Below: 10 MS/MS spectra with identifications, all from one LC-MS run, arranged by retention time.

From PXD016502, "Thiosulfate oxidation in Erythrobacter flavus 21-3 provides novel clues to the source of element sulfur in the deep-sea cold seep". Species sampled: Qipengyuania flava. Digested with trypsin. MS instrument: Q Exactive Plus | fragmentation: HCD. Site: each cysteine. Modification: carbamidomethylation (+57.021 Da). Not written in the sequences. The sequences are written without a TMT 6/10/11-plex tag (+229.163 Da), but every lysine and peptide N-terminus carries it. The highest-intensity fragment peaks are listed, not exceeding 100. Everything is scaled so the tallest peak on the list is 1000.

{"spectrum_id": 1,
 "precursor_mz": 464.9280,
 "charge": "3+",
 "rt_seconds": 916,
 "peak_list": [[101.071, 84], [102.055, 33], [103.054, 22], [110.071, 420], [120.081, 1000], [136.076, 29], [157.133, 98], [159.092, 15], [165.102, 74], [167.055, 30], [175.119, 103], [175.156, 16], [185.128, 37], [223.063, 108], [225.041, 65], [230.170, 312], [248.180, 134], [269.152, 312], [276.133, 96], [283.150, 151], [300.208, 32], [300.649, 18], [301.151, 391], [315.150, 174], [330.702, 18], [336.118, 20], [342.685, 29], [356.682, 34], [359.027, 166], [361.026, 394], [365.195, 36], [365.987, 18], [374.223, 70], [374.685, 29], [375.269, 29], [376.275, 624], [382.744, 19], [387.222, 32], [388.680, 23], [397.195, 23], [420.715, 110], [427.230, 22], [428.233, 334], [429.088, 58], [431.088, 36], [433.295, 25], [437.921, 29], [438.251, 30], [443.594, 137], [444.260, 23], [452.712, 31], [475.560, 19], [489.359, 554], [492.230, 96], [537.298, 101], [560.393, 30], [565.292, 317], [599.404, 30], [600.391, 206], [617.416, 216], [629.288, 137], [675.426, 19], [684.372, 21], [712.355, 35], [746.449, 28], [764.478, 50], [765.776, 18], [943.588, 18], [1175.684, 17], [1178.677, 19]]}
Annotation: 376.275 = y1 +K; 489.359 = y2 +L; 617.416 = y3 +Q; 764.478 = y4 +F; 382.744 = y4^2; 492.230 = b2 +M[Oxidation]D; 629.288 = b3 +H; 315.150 = b3^2; 388.680 = b4^2 +F; 452.712 = b5^2 +Q; 599.404 = y3-H2O; 600.391 = y3-NH3; 428.233 = b2-CH4SO; 565.292 = b3-CH4SO; 712.355 = b4-CH4SO; 443.594 = p-CH4SO^3; 276.133 = FQ internal; 101.071 = immonium Q; 110.071 = immonium H; 120.081 = immonium F; 230.170 = cleaved tag
Suggested sequence: M[Oxidation]DHFQLK
Conf.: very strong, 99%
Mods: oxidation on M1
Organism: Qipengyuania flava

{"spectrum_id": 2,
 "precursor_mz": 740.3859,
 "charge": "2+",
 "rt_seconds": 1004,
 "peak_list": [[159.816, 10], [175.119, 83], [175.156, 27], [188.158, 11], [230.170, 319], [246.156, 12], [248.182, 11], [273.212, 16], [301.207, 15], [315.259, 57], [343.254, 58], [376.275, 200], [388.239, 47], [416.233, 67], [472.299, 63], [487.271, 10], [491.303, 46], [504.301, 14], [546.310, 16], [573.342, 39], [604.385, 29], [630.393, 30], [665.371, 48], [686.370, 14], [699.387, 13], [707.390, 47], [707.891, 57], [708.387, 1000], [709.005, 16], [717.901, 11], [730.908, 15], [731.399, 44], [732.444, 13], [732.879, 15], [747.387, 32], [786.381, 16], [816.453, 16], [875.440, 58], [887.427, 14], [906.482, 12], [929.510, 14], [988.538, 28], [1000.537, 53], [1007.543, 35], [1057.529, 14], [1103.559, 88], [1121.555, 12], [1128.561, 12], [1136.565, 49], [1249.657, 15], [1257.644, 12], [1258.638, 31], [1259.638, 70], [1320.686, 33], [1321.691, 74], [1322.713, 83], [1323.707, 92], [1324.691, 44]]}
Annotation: 175.119 = y1 +R; 630.393 = y6; 301.207 = b1 +A; 416.233 = b2 +D; 487.271 = b3 +A; 929.510 = y9-CH4SO; 1000.537 = y10-CH4SO; 786.381 = b6-CH4SO; 887.427 = b7-CH4SO; 1057.529 = b9-CH4SO; 273.212 = a1; 388.239 = a2; 708.387 = p-CH4SO^2; 230.170 = cleaved tag
Suggested sequence: ADASM[Oxidation]ETLGALR
Conf.: strong, 90%
Mods: oxidation on M5

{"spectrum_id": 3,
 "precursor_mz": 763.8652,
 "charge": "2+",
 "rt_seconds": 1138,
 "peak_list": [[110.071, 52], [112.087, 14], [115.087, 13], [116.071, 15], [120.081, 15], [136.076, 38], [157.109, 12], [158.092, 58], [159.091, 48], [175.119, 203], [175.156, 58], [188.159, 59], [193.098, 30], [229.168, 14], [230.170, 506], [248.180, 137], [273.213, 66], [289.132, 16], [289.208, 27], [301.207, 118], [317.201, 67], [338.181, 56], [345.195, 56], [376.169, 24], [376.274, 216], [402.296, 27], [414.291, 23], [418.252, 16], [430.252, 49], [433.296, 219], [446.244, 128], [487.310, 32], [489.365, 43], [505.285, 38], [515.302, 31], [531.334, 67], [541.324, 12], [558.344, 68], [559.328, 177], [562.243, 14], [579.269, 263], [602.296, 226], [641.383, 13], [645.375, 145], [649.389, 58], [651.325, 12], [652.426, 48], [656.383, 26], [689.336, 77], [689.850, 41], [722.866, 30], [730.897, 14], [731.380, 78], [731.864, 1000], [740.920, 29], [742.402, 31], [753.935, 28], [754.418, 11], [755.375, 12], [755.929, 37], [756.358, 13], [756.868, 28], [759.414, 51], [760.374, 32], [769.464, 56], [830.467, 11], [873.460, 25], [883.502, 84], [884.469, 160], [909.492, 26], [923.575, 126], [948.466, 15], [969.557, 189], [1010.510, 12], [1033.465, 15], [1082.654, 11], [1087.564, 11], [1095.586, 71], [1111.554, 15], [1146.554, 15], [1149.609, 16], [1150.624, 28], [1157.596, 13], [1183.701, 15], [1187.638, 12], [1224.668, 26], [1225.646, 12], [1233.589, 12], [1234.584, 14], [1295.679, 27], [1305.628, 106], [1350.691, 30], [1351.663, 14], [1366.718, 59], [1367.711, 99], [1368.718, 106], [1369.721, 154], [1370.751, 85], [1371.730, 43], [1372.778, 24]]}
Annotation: 175.119 = y1 +R; 579.269 = y4 +WSM; 317.201 = b1 +S; 487.310 = b3 +LG; 558.344 = b4 +A; 948.466 = b7 +M[Oxidation]QD; 157.109 = y1-H2O; 158.092 = y1-NH3; 289.132 = y2-NH3; 376.169 = y3-NH3; 562.243 = y4-NH3; 641.383 = b5-CH4SO; 884.469 = b7-CH4SO; 289.208 = a1; 731.864 = p-CH4SO^2; 112.087 = immonium R-NH3; 159.091 = immonium W; 230.170 = cleaved tag
Suggested sequence: SLGAM[Oxidation]QDWSMR
Conf.: strong, 90%
Mods: oxidation on M5
Organism: Qipengyuania flava

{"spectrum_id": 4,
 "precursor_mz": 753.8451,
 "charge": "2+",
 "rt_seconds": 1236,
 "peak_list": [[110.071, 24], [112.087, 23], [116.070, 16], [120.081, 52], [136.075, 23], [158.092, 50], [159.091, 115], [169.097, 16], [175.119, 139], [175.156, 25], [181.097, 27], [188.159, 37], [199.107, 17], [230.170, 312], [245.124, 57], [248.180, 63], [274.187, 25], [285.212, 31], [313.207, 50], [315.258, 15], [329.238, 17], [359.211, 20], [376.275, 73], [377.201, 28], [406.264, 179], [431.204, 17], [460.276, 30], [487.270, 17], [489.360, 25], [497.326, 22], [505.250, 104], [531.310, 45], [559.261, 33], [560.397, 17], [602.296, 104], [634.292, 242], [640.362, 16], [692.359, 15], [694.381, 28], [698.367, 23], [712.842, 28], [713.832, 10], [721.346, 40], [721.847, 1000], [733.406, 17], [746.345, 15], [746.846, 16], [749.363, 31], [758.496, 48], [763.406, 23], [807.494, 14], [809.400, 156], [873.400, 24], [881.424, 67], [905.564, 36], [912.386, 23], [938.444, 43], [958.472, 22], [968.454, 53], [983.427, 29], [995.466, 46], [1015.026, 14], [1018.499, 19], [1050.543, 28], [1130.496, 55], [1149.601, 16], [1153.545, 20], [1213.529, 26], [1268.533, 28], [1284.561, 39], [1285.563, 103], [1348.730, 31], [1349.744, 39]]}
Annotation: 175.119 = y1 +R; 505.250 = y4 +GWS; 634.292 = y5 +E; 912.386 = y7 +YD; 983.427 = y8 +A; 1130.496 = y9 +F; 377.201 = b1 +M[Oxidation]; 873.400 = b5; 158.092 = y1-NH3; 245.124 = y2-NH3; 431.204 = y3-NH3; 460.276 = b2-CH4SO; 531.310 = b3-CH4SO; 809.400 = b5-CH4SO; 938.444 = b6-CH4SO; 995.466 = b7-CH4SO; 721.847 = p-CH4SO^2; 112.087 = immonium R-NH3; 120.081 = immonium F; 136.075 = immonium Y; 159.091 = immonium W; 230.170 = cleaved tag
Suggested sequence: M[Oxidation]FAYDEGWSR
Conf.: very strong, 99%
Mods: oxidation on M1
Organism: Qipengyuania flava

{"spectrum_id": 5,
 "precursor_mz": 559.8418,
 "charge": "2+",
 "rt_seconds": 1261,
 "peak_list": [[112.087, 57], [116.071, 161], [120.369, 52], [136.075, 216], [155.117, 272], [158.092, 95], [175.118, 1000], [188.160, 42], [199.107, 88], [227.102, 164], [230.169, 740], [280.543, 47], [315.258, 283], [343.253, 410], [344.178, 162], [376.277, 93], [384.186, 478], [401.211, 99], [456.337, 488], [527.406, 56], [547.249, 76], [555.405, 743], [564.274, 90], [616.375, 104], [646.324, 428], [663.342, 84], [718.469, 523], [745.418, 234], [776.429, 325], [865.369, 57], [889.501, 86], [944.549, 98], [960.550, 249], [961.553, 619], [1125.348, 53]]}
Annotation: 175.118 = y1 +R; 401.211 = y3 +PE; 564.274 = y4 +Y; 663.342 = y5 +V; 776.429 = y6 +L; 343.253 = b1 +L; 456.337 = b2 +L; 555.405 = b3 +V; 718.469 = b4 +Y; 158.092 = y1-NH3; 384.186 = y3-NH3; 547.249 = y4-NH3; 646.324 = y5-NH3; 315.258 = a1; 527.406 = a3; 199.107 = PE-CO internal; 227.102 = PE internal; 112.087 = immonium R-NH3; 136.075 = immonium Y; 230.169 = cleaved tag
Suggested sequence: LLVYPER
Conf.: very strong, 99%
Mods: only the fixed ones

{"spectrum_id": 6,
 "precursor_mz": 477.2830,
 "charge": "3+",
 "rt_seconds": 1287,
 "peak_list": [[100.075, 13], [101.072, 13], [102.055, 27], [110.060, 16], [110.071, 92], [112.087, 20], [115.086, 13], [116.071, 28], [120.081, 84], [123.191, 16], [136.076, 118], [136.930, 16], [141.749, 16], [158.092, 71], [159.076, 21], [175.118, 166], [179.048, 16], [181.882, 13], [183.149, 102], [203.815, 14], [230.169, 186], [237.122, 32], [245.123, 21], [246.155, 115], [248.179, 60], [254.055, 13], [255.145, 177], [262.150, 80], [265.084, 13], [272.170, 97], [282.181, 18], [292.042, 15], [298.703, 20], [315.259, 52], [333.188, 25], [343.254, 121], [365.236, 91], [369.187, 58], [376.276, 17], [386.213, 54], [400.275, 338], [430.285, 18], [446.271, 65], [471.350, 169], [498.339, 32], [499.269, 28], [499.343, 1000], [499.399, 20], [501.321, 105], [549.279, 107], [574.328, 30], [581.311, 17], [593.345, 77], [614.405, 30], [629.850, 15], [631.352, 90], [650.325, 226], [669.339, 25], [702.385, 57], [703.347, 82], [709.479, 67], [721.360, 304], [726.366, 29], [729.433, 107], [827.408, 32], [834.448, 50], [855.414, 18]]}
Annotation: 175.118 = y1 +R; 272.170 = y2 +P; 386.213 = y3 +N; 549.279 = y4 +Y; 650.325 = y5 +T; 721.360 = y6 +A; 834.448 = y7 +I; 343.254 = b1 +I; 400.275 = b2 +G; 499.343 = b3 +V; 709.479 = b5 +PI; 158.092 = y1-NH3; 255.145 = y2-NH3; 369.187 = y3-NH3; 703.347 = y6-H2O; 315.259 = a1; 471.350 = a3; 282.181 = PIA internal; 112.087 = immonium R-NH3; 136.076 = immonium Y; 230.169 = cleaved tag
Suggested sequence: IGVPIATYNPR
Conf.: very strong, 99%
Mods: only the fixed ones
Organism: Qipengyuania flava

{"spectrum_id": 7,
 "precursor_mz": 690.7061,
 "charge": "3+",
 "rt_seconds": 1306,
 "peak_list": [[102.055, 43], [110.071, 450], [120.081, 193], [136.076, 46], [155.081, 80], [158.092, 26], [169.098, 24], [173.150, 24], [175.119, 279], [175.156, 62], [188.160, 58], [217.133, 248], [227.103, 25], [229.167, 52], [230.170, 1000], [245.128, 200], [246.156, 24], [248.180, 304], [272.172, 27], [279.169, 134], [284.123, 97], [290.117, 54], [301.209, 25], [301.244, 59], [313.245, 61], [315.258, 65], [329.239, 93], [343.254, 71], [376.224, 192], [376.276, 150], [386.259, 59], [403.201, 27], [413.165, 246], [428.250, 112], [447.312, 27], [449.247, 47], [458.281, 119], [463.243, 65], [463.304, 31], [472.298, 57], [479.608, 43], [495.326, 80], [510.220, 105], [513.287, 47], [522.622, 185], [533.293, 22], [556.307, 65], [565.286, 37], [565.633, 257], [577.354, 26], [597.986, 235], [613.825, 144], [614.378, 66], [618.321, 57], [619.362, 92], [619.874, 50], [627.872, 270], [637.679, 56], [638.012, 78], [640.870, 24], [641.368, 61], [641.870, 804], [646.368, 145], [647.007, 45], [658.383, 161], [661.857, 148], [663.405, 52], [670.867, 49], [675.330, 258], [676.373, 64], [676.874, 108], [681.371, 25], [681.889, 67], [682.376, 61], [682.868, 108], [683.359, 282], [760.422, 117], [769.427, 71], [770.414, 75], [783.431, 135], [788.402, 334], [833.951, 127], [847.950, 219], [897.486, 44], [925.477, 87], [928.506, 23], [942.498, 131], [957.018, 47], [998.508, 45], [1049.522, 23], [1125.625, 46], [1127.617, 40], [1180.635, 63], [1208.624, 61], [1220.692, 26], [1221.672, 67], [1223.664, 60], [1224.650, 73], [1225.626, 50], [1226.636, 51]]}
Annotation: 279.169 = y2 +FL; 376.224 = y3 +P; 329.239 = b1 +V; 458.281 = b2 +E; 675.330 = b4 +CG; 925.477 = b6 +IH; 463.243 = b6^2; 641.870 = b7^2 +K; 783.431 = b10^2 +PGE; 847.950 = b11^2 +E; 1127.617 = y8-H2O; 770.414 = b5-H2O; 681.889 = b8-NH3^2; 301.244 = a1; 897.486 = a6; 284.123 = PGE internal; 413.165 = PGEE internal; 510.220 = PGEEP internal; 102.055 = immonium E; 110.071 = immonium H; 120.081 = immonium F; 230.170 = cleaved tag
Suggested sequence: VECGIHKPGEEPFL
Conf.: very strong, 99%
Mods: only the fixed ones
Organism: Qipengyuania flava

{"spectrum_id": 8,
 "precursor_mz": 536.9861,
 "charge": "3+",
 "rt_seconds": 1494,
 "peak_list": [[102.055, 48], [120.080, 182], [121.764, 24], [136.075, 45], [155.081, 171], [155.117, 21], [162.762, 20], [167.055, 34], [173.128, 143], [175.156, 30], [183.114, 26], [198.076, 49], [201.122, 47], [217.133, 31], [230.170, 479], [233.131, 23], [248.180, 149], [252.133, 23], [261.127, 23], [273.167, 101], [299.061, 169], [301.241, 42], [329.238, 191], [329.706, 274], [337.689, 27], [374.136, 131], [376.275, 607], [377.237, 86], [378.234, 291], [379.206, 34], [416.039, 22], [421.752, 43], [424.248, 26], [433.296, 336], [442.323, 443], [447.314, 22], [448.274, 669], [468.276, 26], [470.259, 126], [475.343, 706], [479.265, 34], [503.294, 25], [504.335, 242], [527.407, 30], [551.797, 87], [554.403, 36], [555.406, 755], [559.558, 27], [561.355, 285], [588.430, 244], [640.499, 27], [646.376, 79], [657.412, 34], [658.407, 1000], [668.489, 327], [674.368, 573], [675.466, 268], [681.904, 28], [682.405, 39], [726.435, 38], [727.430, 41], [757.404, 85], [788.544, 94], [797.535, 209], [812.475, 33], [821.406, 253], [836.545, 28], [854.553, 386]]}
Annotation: 376.275 = y1 +K; 475.343 = y2 +V; 588.430 = y3 +I; 675.466 = y4 +S; 788.544 = y5 +I; 377.237 = b1 +F; 448.274 = b2 +A; 674.368 = b4 +PE; 821.406 = b5 +M[Oxidation]; 757.404 = b5-CH4SO; 646.376 = a4; 374.136 = PEM[Oxidation] internal; 102.055 = immonium E; 120.080 = immonium F; 230.170 = cleaved tag
Suggested sequence: FAPEM[Oxidation]ISIVK
Conf.: very strong, 99%
Mods: oxidation on M5
Apparently also in the isolation window: VLLIEGPPGAGK (3+), giving 433.296 = y2; 442.323 = b2; 504.335 = y3; 555.406 = b3; 561.355 = y4; 658.407 = y5; 668.489 = b4; 797.535 = b5; 854.553 = b6

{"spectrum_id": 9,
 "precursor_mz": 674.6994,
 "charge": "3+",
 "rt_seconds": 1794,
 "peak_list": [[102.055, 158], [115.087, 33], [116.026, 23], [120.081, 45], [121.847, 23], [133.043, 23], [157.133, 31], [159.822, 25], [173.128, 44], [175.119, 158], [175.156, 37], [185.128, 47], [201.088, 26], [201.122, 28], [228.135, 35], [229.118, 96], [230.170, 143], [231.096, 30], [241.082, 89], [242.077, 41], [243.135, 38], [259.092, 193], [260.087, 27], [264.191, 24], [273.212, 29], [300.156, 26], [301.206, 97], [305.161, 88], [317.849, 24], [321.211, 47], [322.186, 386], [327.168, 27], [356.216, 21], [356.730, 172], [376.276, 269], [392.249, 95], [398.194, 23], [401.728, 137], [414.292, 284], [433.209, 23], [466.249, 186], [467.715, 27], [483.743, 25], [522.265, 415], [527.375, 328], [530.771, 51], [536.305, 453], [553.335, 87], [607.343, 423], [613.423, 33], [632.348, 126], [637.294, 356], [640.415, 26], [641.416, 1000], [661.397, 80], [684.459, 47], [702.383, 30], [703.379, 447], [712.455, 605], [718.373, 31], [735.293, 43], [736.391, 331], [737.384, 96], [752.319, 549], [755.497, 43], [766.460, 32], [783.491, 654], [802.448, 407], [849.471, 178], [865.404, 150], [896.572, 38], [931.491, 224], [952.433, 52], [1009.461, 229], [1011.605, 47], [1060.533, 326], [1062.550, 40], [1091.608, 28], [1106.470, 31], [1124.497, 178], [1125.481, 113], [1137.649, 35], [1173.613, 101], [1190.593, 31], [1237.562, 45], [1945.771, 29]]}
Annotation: 376.276 = y1 +K; 536.305 = y2 +C; 607.343 = y3 +A; 736.391 = y4 +E; 849.471 = y5 +L; 1091.608 = y7 +EL; 632.348 = b4; 703.379 = b5 +A; 802.448 = b6 +V; 931.491 = b7 +E; 1060.533 = b8 +E; 1173.613 = b9 +L; 718.373 = y4-H2O; 300.156 = AVE internal; 356.216 = ELL internal; 102.055 = immonium E; 133.043 = immonium C(cam); 230.170 = cleaved tag
Suggested sequence: VSTDAVEELLEACK
Conf.: very strong, 99%
Mods: only the fixed ones
Organism: Qipengyuania flava

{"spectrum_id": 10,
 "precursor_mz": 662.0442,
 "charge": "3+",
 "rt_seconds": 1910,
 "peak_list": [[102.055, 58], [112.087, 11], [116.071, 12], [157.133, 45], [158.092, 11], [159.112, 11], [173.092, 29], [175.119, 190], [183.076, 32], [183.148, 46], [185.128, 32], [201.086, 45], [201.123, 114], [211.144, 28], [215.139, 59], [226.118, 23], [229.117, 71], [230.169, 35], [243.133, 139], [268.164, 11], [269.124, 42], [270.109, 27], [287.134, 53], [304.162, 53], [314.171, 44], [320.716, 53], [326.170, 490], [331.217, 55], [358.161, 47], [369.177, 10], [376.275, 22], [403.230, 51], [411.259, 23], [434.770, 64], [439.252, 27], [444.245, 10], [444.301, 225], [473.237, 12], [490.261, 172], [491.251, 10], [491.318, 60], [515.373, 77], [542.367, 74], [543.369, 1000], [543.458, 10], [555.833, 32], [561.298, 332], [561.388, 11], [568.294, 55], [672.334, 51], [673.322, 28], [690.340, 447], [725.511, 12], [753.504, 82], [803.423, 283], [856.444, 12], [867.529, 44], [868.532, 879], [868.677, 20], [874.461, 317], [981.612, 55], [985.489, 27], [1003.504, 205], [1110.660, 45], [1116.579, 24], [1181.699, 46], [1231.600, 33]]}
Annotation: 175.119 = y1 +R; 304.162 = y2 +E; 403.230 = y3 +V; 490.261 = y4 +S; 561.298 = y5 +A; 690.340 = y6 +E; 803.423 = y7 +I; 874.461 = y8 +A; 1003.504 = y9 +E; 1116.579 = y10 +I; 331.217 = b1 +T; 444.301 = b2 +L; 543.369 = b3 +V; 753.504 = b5 +PL; 868.532 = b6 +D; 981.612 = b7 +I; 1110.660 = b8 +E; 1181.699 = b9 +A; 158.092 = y1-NH3; 287.134 = y2-NH3; 473.237 = y4-NH3; 672.334 = y6-H2O; 856.444 = y8-H2O; 985.489 = y9-H2O; 515.373 = a3; 725.511 = a5; 157.133 = AI-CO internal; 173.092 = EA-CO internal; 183.076 = EA-H2O internal; 183.148 = PL-CO internal; 185.128 = AI internal; 201.086 = EA internal; 201.123 = LD-CO internal; 211.144 = PL internal; 215.139 = IE-CO internal; 229.117 = LD internal; 243.133 = IE internal; 314.171 = IEA internal; 326.170 = PLD internal; 358.161 = DIE internal; 439.252 = PLDI internal; 568.294 = PLDIE internal; 102.055 = immonium E; 112.087 = immonium R-NH3; 230.169 = cleaved tag
Suggested sequence: TLVPLDIEAIEASVER
Conf.: very strong, 99%
Mods: only the fixed ones